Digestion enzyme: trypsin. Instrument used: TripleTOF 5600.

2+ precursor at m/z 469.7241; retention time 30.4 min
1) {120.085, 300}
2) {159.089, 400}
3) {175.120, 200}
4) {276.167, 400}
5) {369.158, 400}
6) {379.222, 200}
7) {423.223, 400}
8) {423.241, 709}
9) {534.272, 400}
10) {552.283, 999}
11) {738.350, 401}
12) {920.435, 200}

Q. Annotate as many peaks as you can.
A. 175.120 y(1) +R | 276.167 y(2) +T | 423.241 y(3) +F | 552.283 y(4) +E | 738.350 y(5) +W | 534.272 y(4)-H2O | 369.158 b(3)-H2O | 159.089 imm W

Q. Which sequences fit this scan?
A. EAWEFTR
Estimated probability: 99%
Other possibilities: -